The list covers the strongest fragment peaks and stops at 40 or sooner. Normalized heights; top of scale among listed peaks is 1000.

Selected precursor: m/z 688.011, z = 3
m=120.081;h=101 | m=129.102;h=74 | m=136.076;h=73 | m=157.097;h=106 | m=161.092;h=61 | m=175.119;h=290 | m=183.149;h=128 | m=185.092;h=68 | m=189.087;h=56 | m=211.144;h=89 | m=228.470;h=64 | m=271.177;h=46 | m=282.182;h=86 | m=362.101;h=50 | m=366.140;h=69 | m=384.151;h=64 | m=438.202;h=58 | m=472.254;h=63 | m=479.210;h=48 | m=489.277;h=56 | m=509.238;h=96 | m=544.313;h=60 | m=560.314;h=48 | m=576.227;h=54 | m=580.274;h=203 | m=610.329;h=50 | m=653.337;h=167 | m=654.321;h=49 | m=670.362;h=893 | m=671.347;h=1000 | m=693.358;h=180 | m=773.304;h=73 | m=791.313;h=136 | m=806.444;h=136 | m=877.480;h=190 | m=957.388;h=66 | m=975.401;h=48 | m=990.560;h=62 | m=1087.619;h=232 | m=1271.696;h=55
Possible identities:
#1 TSGSQDSQPSPLALLAATCSK - 99%
Formula: C85H144N24O33S | Monoisotopic mass: 2061.0048 Da | Bond coverage: 12 of 20 | Species: Homo sapiens | Neutral mass: 2061.011 Da
Ions assigned:
| m/z | ion |
|---|---|
| 438.202 | y_4 |
| 509.238 | y_5 |
| 580.274 | y_6 |
| 693.358 | y_7 |
| 806.444 | y_8 |
| 877.480 | y_9 |
| 990.560 | y_10 |
| 1087.619 | y_11 |
| 544.313 | y_11^2+ |
| 1271.696 | y_13 |
| 654.321 | y_20^3+ |
| 189.087 | b_2 |
| 576.227 | b_6 |
| 791.313 | b_8 |
| 975.401 | b_10 |
| 129.102 | y_1-H2O |
| 773.304 | b_8-H2O |
| 957.388 | b_10-H2O |
| 161.092 | a_2 |
| 282.182 | int. PLA |

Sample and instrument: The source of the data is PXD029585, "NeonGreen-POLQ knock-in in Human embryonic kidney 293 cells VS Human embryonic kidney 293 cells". The sample comes from Homo sapiens. Experimental condition: strain: HEK-293T; material: nuclear extract; extract: mNeonGreen-Trap immunoprecipitation. Enzyme: trypsin. Instrument: Orbitrap Exploris 480; fragmentation: HCD.